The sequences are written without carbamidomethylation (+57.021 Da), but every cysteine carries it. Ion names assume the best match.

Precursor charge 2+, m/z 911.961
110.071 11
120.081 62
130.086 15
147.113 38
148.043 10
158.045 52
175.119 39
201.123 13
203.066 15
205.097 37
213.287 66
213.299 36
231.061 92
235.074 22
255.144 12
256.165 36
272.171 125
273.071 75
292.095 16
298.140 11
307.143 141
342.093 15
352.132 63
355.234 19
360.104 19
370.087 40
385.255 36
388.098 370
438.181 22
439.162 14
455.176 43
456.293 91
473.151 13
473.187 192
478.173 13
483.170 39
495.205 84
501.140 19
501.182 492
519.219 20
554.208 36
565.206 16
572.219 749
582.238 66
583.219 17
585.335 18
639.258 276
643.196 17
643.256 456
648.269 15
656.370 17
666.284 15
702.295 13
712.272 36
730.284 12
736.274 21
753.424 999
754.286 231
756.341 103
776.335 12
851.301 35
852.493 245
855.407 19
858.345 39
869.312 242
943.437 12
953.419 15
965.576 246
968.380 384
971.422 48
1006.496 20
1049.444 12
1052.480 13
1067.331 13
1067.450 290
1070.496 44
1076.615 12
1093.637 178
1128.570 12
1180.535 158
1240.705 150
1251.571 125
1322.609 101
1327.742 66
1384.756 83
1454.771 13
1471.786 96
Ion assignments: 175.119 is y1 +R; 272.171 is y2 +P; 385.255 is y3 +L; 456.293 is y4 +A; 585.335 is y5 +E; 656.370 is y6 +A; 753.424 is y7 +P; 852.493 is y8 +V; 965.576 is y9 +L; 1093.637 is y10 +Q; 1240.705 is y11 +F; 1327.742 is y12 +S; 1384.756 is y13 +G; 1471.786 is y14 +S; 205.097 is b2 +FG; 352.132 is b3 +M[+15.9949]; 439.162 is b4 +S; 583.219 is b6 +GS; 730.284 is b7 +F; 858.345 is b8 +Q; 971.422 is b9 +L; 1070.496 is b10 +V; 255.144 is y2-17; 1076.615 is y10-17; 1454.771 is y14-17; 478.173 is b5-18; 519.219 is b6-64; 565.206 is b6-18; 666.284 is b7-64; 712.272 is b7-18; 953.419 is b9-18; 1006.496 is b10-64; 1052.480 is b10-18; 702.295 is a7; 943.437 is a9; 292.095 is GM[+15.9949]S internal; 298.140 is PAE internal; 120.081 is Imm-F
Hits:
1. FGM[+15.9949]SGSFQLVPAEALPR 99%
Formula: C82H127N21O24S
Intensity explained: 36%
From protein: Endonuclease 8-like 1 (Neil1, Q8K4Q6)
Protein positions: 79-95
Taxon: Mus musculus
Measured neutral mass: 1821.907 Da
Residues whose order the peaks leave open: F1-G2

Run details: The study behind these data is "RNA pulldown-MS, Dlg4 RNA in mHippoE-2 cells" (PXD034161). This one is from Mus musculus. Sample conditions: strain: mHippoE-2; material: hippocampal cell line lysate; extract: RNA pulldown, streptavidin-agarose, biotin elution. The digesting enzyme was trypsin. Measured on Q Exactive HF.